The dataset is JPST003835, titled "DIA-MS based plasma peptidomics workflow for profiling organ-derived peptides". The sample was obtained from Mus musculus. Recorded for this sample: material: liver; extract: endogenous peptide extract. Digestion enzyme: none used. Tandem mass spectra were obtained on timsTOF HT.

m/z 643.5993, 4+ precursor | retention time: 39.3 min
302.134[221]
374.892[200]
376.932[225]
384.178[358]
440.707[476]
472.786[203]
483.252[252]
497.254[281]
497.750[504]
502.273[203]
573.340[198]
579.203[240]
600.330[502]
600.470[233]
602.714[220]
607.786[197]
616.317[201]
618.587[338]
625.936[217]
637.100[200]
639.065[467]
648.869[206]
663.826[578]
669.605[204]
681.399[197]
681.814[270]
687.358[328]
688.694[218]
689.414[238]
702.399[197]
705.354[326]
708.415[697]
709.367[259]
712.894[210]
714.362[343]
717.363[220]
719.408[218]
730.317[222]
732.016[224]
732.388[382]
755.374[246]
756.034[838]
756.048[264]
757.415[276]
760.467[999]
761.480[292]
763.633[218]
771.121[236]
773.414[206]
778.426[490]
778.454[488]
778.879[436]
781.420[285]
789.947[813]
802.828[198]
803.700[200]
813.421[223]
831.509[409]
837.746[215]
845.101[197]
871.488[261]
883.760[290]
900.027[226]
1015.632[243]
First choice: THYNLHNLYGLTEAIASSRALVK
How sure: 90%
Modified residues: none; Calculated monoisotopic mass: 2570.3605 Da; Error: +2.9 ppm; Measured neutral mass: 2570.368 Da
Interpreted peaks:
302.134[221] TEA internal
374.892[200] ?
376.932[225] ?
384.178[358] ?
440.707[476] b_7++
472.786[203] ?
483.252[252] ?
497.254[281] b_8++
497.750[504] ?
502.273[203] ?
573.340[198] ?
579.203[240] ?
600.330[502] ?
600.470[233] ?
602.714[220] ?
607.786[197] ?
616.317[201] ?
618.587[338] ?
625.936[217] ?
637.100[200] ?
639.065[467] ?
648.869[206] ?
663.826[578] b_11++
669.605[204] ?
681.399[197] ?
681.814[270] ?
687.358[328] ?
688.694[218] ?
689.414[238] ?
702.399[197] ?
705.354[326] b_12-H2O++
708.415[697] y_14++
709.367[259] ?
712.894[210] ?
714.362[343] b_12++
717.363[220] ?
719.408[218] ?
730.317[222] ?
732.016[224] ?
732.388[382] ?
755.374[246] ?
756.034[838] ?
756.048[264] ?
757.415[276] ?
760.467[999] y_7
761.480[292] ?
763.633[218] ?
771.121[236] ?
773.414[206] ?
778.426[490] y_21+++
778.454[488] ?
778.879[436] b_13++
781.420[285] ?
789.947[813] y_15++
802.828[198] ?
803.700[200] ?
813.421[223] ?
831.509[409] y_8
837.746[215] ?
845.101[197] ?
871.488[261] ?
883.760[290] ?
900.027[226] ?
1015.632[243] y_10